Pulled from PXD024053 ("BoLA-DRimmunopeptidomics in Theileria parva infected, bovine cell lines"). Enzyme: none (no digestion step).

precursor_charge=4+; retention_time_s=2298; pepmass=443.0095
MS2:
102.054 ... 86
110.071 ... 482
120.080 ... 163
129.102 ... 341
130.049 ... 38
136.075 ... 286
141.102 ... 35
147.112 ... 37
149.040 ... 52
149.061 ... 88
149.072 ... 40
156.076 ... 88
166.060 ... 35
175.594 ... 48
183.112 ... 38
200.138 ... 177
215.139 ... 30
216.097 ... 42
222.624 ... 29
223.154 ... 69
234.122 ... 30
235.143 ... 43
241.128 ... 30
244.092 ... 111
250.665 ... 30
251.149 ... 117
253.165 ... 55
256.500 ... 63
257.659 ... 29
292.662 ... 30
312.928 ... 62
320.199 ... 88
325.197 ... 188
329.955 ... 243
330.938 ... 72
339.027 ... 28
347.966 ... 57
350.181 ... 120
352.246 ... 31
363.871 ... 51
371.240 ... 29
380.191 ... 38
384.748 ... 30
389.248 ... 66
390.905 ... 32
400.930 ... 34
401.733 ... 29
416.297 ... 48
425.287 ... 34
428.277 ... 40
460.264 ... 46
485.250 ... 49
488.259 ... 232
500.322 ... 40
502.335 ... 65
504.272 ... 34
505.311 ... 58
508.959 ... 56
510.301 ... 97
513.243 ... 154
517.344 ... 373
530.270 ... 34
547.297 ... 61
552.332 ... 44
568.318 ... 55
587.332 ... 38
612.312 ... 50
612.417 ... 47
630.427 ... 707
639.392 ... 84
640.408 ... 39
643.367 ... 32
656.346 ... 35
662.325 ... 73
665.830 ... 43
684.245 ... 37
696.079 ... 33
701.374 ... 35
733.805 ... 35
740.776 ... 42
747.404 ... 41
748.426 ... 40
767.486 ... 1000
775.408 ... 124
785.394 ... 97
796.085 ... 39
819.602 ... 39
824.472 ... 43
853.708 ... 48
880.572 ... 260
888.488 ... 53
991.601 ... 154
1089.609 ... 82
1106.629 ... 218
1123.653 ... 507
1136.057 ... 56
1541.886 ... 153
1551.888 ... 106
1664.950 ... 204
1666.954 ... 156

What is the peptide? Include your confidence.
NIRYVNELHLTRLK, firm

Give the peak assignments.
767.486 -> y6 | 630.427 -> y5 | 1123.653 -> y9 | 110.071 -> imm(H) | 517.344 -> y4 | 129.102 -> y1-H2O | 136.075 -> imm(Y) | 880.572 -> y7 | 1106.629 -> y9-NH3 | 200.138 -> a2 | 991.601 -> y8-H2O | 1541.886 -> y12 | 251.149 -> internal LH | 244.092 -> internal NE | 102.054 -> imm(E) | 223.154 -> internal LH-CO | 256.500 -> y6^3 | 547.297 -> b4 | 505.311 -> y8^2 | 416.297 -> y3 | 612.417 -> y5-H2O | 552.332 -> y13^3 | 216.097 -> internal NE-CO | 500.322 -> y4-NH3 | 380.191 -> internal ELH | 147.112 -> y1 | 530.270 -> b4-NH3 | 215.139 -> internal LT | 250.665 -> y4-NH3^2 | 371.240 -> internal LTR

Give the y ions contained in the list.
y1, y3, y4, y5, y6, y7, y8, y9, y12 and y13.